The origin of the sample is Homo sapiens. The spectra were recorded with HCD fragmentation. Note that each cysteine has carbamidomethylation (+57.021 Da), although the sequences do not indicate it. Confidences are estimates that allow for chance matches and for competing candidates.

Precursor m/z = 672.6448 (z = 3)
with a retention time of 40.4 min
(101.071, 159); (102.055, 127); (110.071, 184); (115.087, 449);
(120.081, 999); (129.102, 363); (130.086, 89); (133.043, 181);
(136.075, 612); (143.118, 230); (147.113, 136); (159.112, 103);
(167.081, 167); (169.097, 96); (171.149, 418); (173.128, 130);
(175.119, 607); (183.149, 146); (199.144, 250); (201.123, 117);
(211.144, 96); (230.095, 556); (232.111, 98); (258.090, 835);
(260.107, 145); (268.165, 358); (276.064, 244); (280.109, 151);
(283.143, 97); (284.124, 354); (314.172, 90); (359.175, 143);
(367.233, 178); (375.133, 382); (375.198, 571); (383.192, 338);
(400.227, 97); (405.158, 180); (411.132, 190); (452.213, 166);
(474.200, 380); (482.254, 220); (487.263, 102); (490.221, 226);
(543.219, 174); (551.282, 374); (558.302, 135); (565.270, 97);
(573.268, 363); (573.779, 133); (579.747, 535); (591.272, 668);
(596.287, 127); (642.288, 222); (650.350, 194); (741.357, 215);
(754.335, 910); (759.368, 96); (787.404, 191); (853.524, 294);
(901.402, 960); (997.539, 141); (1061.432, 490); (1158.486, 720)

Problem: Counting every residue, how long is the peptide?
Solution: Number of residues: 17.

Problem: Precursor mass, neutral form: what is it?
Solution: Evaluating 3 × (m/z − 1.00728) gives 2014.913 Da.

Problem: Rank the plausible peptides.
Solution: VVDCVVSVPCFYTDAER, 0.99

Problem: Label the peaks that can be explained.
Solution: 120.081 [imm. F]; 901.402 [y7]; 754.335 [y6]; 258.090 [internal PC]; 1158.486 [y9]; 591.272 [y5]; 136.075 [imm. Y]; 175.119 [y1]; 375.198 [y3]; 230.095 [internal PC-CO]; 579.747 [y9++]; 1061.432 [y8]; 171.149 [a2]; 375.133 [internal VDC]; 474.200 [b4]; 573.268 [b5]; 199.144 [b2]; 276.064 [internal DC]; 490.221 [y4]; 741.357 [b7-H2O]; 133.043 [imm. C(cam)]; 405.158 [internal PCF]; 260.107 [internal CV]; 359.175 [internal CVV]; 102.055 [imm. E]; 232.111 [internal CV-CO]; 759.368 [b7]; 314.172 [b3]

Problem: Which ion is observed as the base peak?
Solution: Peak m/z 120.081 -> imm. F: the immonium ion of phenylalanine.

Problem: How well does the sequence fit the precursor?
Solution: Expected m/z 672.6449; deviation -0.1 ppm.

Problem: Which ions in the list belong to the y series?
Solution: y1, y3, y4, y5, y6, y7, y8 and y9.